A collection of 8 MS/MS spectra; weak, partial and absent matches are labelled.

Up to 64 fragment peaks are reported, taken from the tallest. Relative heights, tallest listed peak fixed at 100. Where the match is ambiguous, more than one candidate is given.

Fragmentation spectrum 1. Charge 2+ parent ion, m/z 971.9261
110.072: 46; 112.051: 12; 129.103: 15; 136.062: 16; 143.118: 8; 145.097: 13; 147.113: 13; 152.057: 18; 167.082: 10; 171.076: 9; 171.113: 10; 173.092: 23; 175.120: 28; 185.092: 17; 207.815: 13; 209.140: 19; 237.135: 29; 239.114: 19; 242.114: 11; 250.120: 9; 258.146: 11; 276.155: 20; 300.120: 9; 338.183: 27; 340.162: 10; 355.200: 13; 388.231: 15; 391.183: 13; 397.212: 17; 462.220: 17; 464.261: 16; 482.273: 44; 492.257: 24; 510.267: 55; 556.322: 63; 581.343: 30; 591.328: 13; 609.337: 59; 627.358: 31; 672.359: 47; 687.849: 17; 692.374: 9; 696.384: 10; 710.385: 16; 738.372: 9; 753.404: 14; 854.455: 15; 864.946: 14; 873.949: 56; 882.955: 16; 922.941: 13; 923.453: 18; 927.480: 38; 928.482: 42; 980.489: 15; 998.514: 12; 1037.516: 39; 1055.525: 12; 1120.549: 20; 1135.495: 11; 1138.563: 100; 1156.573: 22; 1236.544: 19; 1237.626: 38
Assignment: GLTTHVT[Phospho]GGSTGS[Phospho]APAGGVR, 85%; alternatively GLTTHVTGGS[Phospho]TGS[Phospho]APAGGVR, 10%
Same sequence; the site is what is uncertain.
Calculated mass: 1941.8347 Da
Stretches of unproven order: G1-L2, T3-H5, T7-S13, P15-A16, G17-V19
Fragment ions under the best match:
110.072: 46 <H immonium>; 112.051: 12 <?>; 129.103: 15 <?>; 136.062: 16 <?>; 143.118: 8 <a(2)+>; 145.097: 13 <?>; 147.113: 13 <?>; 152.057: 18 <?>; 167.082: 10 <?>; 171.076: 9 <?>; 171.113: 10 <b(2)+>; 173.092: 23 <?>; 175.120: 28 <y(1)+>; 185.092: 17 <?>; 207.815: 13 <?>; 209.140: 19 <?>; 237.135: 29 <?>; 239.114: 19 <?>; 242.114: 11 <?>; 250.120: 9 <?>; 258.146: 11 <?>; 276.155: 20 <?>; 300.120: 9 <?>; 338.183: 27 <THV internal>; 340.162: 10 <TTH internal>; 355.200: 13 <b(4)-H2O+>; 388.231: 15 <y(4)+>; 391.183: 13 <?>; 397.212: 17 <?>; 462.220: 17 <?>; 464.261: 16 <?>; 482.273: 44 <a(5)+>; 492.257: 24 <b(5)-H2O+>; 510.267: 55 <b(5)+>; 556.322: 63 <y(6)+>; 581.343: 30 <a(6)+>; 591.328: 13 <b(6)-H2O+>; 609.337: 59 <b(6)+>; 627.358: 31 <y(7)+>; 672.359: 47 <?>; 687.849: 17 <?>; 692.374: 9 <b(7)-H3PO4+>; 696.384: 10 <y(8)-H3PO4+>; 710.385: 16 <?>; 738.372: 9 <?>; 753.404: 14 <y(9)-H3PO4+>; 854.455: 15 <y(10)-H3PO4+>; 864.946: 14 <?>; 873.949: 56 <?>; 882.955: 16 <?>; 922.941: 13 <p-H3PO4++>; 923.453: 18 <p-H3PO4++ 13C>; 927.480: 38 <?>; 928.482: 42 <?>; 980.489: 15 <?>; 998.514: 12 <?>; 1037.516: 39 <?>; 1055.525: 12 <y(13)-H3PO4+>; 1120.549: 20 <?>; 1135.495: 11 <y(13)-H2O+>; 1138.563: 100 <?>; 1156.573: 22 <?>; 1236.544: 19 <y(14)-H3PO4+>; 1237.626: 38 <?>

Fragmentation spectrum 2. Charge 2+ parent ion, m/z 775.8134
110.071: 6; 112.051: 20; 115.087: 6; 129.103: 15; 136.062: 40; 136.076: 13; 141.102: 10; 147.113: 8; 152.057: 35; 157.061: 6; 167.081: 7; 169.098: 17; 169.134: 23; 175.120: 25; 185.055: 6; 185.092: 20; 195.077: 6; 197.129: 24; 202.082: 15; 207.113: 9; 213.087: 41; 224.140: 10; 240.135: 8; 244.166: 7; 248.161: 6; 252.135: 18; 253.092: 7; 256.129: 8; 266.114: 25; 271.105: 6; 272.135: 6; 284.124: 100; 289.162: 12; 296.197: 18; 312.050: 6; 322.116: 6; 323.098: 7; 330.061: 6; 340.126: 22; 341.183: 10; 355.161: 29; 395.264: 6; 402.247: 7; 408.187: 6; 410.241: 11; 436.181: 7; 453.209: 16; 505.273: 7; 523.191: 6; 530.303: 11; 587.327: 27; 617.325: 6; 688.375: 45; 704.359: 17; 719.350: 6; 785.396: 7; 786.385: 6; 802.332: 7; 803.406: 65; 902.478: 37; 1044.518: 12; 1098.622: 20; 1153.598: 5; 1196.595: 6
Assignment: SNS[Phospho]S[Phospho]LVDTGGAINR, 95%
Calculated mass: 1549.6175 Da
Stretches of unproven order: S1-N2, S3-L5, G10-A11
Fragment ions:
110.071: 6 <?>; 112.051: 20 <?>; 115.087: 6 <?>; 129.103: 15 <?>; 136.062: 40 <?>; 136.076: 13 <?>; 141.102: 10 <?>; 147.113: 8 <?>; 152.057: 35 <?>; 157.061: 6 <?>; 167.081: 7 <?>; 169.098: 17 <?>; 169.134: 23 <?>; 175.120: 25 <y(1)+>; 185.055: 6 <b(2)-NH3+>; 185.092: 20 <?>; 195.077: 6 <?>; 197.129: 24 <?>; 202.082: 15 <b(2)+>; 207.113: 9 <?>; 213.087: 41 <?>; 224.140: 10 <?>; 240.135: 8 <?>; 244.166: 7 <?>; 248.161: 6 <?>; 252.135: 18 <?>; 253.092: 7 <?>; 256.129: 8 <?>; 266.114: 25 <?>; 271.105: 6 <b(3)-H3PO4+>; 272.135: 6 <y(2)-NH3+>; 284.124: 100 <?>; 289.162: 12 <y(2)+>; 296.197: 18 <?>; 312.050: 6 <?>; 322.116: 6 <?>; 323.098: 7 <?>; 330.061: 6 <?>; 340.126: 22 <?>; 341.183: 10 <?>; 355.161: 29 <?>; 395.264: 6 <?>; 402.247: 7 <y(3)+>; 408.187: 6 <?>; 410.241: 11 <?>; 436.181: 7 <?>; 453.209: 16 <?>; 505.273: 7 <?>; 523.191: 6 <?>; 530.303: 11 <y(5)+>; 587.327: 27 <y(6)+>; 617.325: 6 <?>; 688.375: 45 <y(7)+>; 704.359: 17 <?>; 719.350: 6 <?>; 785.396: 7 <y(8)-H2O+>; 786.385: 6 <?>; 802.332: 7 <?>; 803.406: 65 <y(8)+>; 902.478: 37 <y(9)+>; 1044.518: 12 <?>; 1098.622: 20 <?>; 1153.598: 5 <?>; 1196.595: 6 <?>

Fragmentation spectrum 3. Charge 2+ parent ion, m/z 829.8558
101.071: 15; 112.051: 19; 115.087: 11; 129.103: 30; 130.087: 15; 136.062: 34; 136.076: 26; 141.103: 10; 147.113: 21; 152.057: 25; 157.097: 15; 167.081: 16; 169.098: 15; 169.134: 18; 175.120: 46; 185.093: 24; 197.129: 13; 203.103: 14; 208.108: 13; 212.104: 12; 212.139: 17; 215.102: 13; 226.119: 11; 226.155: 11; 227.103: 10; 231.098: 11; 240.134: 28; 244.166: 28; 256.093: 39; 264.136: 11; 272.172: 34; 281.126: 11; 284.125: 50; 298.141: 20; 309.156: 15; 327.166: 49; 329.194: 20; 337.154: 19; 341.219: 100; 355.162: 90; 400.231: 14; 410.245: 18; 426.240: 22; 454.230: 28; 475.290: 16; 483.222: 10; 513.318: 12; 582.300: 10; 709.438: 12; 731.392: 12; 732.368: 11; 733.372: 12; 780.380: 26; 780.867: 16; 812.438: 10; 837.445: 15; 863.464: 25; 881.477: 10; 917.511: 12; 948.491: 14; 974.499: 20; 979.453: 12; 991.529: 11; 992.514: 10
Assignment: VDS[Phospho]AVQGLEATS[Phospho]PPK, 95%
Calculated mass: 1657.7001 Da
Stretches of unproven order: V1-D2, S3-Q6, G7-S12
Fragment ions:
101.071: 15 <Q immonium>; 112.051: 19 <?>; 115.087: 11 <?>; 129.103: 30 <y(1)-H2O+>; 130.087: 15 <y(1)-NH3+>; 136.062: 34 <?>; 136.076: 26 <?>; 141.103: 10 <?>; 147.113: 21 <y(1)+>; 152.057: 25 <?>; 157.097: 15 <?>; 167.081: 16 <?>; 169.098: 15 <?>; 169.134: 18 <?>; 175.120: 46 <?>; 185.093: 24 <?>; 197.129: 13 <?>; 203.103: 14 <?>; 208.108: 13 <?>; 212.104: 12 <?>; 212.139: 17 <?>; 215.102: 13 <b(2)+>; 226.119: 11 <?>; 226.155: 11 <y(2)-H2O+>; 227.103: 10 <?>; 231.098: 11 <?>; 240.134: 28 <?>; 244.166: 28 <y(2)+>; 256.093: 39 <?>; 264.136: 11 <?>; 272.172: 34 <?>; 281.126: 11 <?>; 284.125: 50 <b(3)-H3PO4+>; 298.141: 20 <?>; 309.156: 15 <?>; 327.166: 49 <?>; 329.194: 20 <?>; 337.154: 19 <?>; 341.219: 100 <y(3)+>; 355.162: 90 <b(4)-H3PO4+>; 400.231: 14 <?>; 410.245: 18 <y(4)-H3PO4+>; 426.240: 22 <?>; 454.230: 28 <b(5)-H3PO4+>; 475.290: 16 <?>; 483.222: 10 <?>; 513.318: 12 <?>; 582.300: 10 <?>; 709.438: 12 <?>; 731.392: 12 <?>; 732.368: 11 <?>; 733.372: 12 <?>; 780.380: 26 <?>; 780.867: 16 <p-H3PO4++>; 812.438: 10 <?>; 837.445: 15 <?>; 863.464: 25 <?>; 881.477: 10 <y(9)-H3PO4+>; 917.511: 12 <?>; 948.491: 14 <?>; 974.499: 20 <?>; 979.453: 12 <y(9)+>; 991.529: 11 <?>; 992.514: 10 <?>

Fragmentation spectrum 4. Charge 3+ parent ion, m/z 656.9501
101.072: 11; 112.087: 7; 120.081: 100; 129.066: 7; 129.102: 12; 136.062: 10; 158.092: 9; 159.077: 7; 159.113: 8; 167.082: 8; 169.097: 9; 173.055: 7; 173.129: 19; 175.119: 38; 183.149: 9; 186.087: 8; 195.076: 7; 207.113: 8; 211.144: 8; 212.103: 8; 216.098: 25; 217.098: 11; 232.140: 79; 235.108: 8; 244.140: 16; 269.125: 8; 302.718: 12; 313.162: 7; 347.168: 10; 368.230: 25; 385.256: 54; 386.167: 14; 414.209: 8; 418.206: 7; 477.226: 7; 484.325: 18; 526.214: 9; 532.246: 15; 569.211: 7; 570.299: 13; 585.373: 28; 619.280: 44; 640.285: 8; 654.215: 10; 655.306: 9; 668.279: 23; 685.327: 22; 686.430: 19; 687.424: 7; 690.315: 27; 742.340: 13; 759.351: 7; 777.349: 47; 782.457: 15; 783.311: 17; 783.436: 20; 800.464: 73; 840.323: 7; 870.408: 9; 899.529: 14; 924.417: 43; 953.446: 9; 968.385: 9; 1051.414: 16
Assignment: unknown

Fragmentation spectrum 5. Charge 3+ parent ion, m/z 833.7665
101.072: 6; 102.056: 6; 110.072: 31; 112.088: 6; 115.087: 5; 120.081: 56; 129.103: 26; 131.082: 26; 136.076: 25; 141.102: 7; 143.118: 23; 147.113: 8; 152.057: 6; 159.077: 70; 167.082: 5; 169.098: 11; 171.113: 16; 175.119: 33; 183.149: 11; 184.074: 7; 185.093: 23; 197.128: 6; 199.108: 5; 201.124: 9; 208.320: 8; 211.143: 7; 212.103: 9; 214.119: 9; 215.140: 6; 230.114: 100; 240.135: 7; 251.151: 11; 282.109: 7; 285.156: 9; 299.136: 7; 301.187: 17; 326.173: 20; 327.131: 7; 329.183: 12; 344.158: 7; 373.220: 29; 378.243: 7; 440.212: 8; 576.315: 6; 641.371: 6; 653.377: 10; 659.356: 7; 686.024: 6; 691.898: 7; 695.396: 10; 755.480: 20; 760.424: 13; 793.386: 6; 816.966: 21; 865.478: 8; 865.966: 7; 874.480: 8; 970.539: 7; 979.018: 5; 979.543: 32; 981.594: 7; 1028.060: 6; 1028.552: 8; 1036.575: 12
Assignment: unidentified

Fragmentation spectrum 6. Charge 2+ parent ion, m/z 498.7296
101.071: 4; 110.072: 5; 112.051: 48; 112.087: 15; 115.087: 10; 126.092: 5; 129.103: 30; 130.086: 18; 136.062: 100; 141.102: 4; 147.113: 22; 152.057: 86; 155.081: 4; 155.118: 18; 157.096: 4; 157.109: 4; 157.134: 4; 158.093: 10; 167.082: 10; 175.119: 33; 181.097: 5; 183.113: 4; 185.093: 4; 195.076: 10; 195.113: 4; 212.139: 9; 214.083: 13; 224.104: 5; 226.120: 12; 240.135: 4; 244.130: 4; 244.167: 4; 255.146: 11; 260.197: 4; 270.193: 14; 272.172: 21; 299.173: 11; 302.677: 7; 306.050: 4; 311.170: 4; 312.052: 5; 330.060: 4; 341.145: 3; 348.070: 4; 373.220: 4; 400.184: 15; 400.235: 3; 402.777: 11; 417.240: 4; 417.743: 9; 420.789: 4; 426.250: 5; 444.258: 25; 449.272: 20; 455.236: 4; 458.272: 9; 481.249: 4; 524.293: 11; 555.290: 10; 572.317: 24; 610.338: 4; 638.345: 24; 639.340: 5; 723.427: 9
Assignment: SGS[Phospho]LQATPR, 80%; alternatively S[Phospho]GSLQATPR, 20%
Same sequence; the site is what is uncertain.
Fragment ions under the best match:
101.071: 4 <Q immonium>; 110.072: 5 <?>; 112.051: 48 <?>; 112.087: 15 <R-NH3 immonium>; 115.087: 10 <?>; 126.092: 5 <?>; 129.103: 30 <?>; 130.086: 18 <?>; 136.062: 100 <?>; 141.102: 4 <?>; 147.113: 22 <?>; 152.057: 86 <?>; 155.081: 4 <?>; 155.118: 18 <?>; 157.096: 4 <?>; 157.109: 4 <y(1)-H2O+>; 157.134: 4 <?>; 158.093: 10 <y(1)-NH3+>; 167.082: 10 <?>; 175.119: 33 <y(1)+>; 181.097: 5 <?>; 183.113: 4 <?>; 185.093: 4 <?>; 195.076: 10 <?>; 195.113: 4 <?>; 212.139: 9 <?>; 214.083: 13 <b(3)-H3PO4+>; 224.104: 5 <?>; 226.120: 12 <?>; 240.135: 4 <?>; 244.130: 4 <?>; 244.167: 4 <?>; 255.146: 11 <y(2)-NH3+>; 260.197: 4 <?>; 270.193: 14 <?>; 272.172: 21 <y(2)+>; 299.173: 11 <?>; 302.677: 7 <?>; 306.050: 4 <?>; 311.170: 4 <?>; 312.052: 5 <?>; 330.060: 4 <?>; 341.145: 3 <?>; 348.070: 4 <?>; 373.220: 4 <y(3)+>; 400.184: 15 <?>; 400.235: 3 <?>; 402.777: 11 <?>; 417.240: 4 <?>; 417.743: 9 <?>; 420.789: 4 <?>; 426.250: 5 <y(4)-H2O+>; 444.258: 25 <y(4)+>; 449.272: 20 <?>; 455.236: 4 <?>; 458.272: 9 <?>; 481.249: 4 <?>; 524.293: 11 <?>; 555.290: 10 <y(5)-NH3+>; 572.317: 24 <y(5)+>; 610.338: 4 <?>; 638.345: 24 <?>; 639.340: 5 <?>; 723.427: 9 <?>

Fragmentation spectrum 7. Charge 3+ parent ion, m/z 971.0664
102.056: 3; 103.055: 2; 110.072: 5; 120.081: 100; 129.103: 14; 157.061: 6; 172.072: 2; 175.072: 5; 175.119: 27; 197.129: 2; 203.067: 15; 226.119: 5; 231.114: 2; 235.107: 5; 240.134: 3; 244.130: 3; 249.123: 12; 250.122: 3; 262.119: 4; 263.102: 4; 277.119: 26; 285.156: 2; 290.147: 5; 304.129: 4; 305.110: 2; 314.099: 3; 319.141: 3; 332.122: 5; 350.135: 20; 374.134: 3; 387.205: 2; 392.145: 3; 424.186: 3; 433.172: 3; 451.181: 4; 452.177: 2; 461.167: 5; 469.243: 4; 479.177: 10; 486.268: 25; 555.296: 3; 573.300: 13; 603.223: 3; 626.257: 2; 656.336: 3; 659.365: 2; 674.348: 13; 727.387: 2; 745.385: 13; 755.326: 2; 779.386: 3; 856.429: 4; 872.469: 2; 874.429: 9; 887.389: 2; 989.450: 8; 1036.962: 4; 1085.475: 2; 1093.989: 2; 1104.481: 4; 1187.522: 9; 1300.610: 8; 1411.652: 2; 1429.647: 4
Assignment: none found

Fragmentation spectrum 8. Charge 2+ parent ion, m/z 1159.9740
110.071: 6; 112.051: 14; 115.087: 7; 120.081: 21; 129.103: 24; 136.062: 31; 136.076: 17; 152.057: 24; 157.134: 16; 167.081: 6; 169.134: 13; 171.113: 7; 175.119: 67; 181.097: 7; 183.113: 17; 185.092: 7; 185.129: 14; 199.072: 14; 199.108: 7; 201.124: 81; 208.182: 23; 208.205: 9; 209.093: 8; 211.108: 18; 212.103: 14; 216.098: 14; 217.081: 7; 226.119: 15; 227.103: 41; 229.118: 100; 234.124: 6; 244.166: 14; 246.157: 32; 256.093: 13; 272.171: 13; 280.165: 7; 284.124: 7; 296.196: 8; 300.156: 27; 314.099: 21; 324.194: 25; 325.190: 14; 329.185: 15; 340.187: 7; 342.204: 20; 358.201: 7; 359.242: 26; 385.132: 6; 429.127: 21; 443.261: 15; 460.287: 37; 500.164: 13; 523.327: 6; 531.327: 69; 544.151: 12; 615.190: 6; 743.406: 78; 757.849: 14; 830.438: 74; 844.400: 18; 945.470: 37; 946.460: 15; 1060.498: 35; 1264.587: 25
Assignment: EVIADS[Phospho]EDDGFDDSPDATLAR with an M+1 precursor, 99%
Calculated mass: 2316.9271 Da
Stretches of unproven order: E1-V2, A4-D9, G10-F11, P15-D16
Fragment ions:
110.071: 6 <?>; 112.051: 14 <?>; 115.087: 7 <?>; 120.081: 21 <F immonium>; 129.103: 24 <?>; 136.062: 31 <?>; 136.076: 17 <?>; 152.057: 24 <?>; 157.134: 16 <IA-CO internal>; 167.081: 6 <SP-H2O internal>; 169.134: 13 <?>; 171.113: 7 <?>; 175.119: 67 <y(1)+>; 181.097: 7 <?>; 183.113: 17 <?>; 185.092: 7 <SP internal>; 185.129: 14 <IA internal>; 199.072: 14 <?>; 199.108: 7 <?>; 201.124: 81 <a(2)+>; 208.182: 23 <?>; 208.205: 9 <?>; 209.093: 8 <?>; 211.108: 18 <b(2)-H2O+>; 212.103: 14 <?>; 216.098: 14 <?>; 217.081: 7 <?>; 226.119: 15 <?>; 227.103: 41 <?>; 229.118: 100 <b(2)+>; 234.124: 6 <?>; 244.166: 14 <?>; 246.157: 32 <y(2)+>; 256.093: 13 <?>; 272.171: 13 <?>; 280.165: 7 <?>; 284.124: 7 <PDA internal>; 296.196: 8 <?>; 300.156: 27 <IAD internal>; 314.099: 21 <?>; 324.194: 25 <b(3)-H2O+>; 325.190: 14 <?>; 329.185: 15 <?>; 340.187: 7 <?>; 342.204: 20 <b(3)+>; 358.201: 7 <?>; 359.242: 26 <y(3)+>; 385.132: 6 <?>; 429.127: 21 <?>; 443.261: 15 <y(4)-NH3+>; 460.287: 37 <y(4)+>; 500.164: 13 <?>; 523.327: 6 <?>; 531.327: 69 <y(5)+>; 544.151: 12 <?>; 615.190: 6 <?>; 743.406: 78 <y(7)+>; 757.849: 14 <?>; 830.438: 74 <y(8)+>; 844.400: 18 <?>; 945.470: 37 <y(9)+>; 946.460: 15 <y(9)+ 13C>; 1060.498: 35 <y(10)+>; 1264.587: 25 <y(12)+>

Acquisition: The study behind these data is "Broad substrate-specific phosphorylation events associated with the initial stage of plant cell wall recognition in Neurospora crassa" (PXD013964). Taxonomy: Neurospora crassa. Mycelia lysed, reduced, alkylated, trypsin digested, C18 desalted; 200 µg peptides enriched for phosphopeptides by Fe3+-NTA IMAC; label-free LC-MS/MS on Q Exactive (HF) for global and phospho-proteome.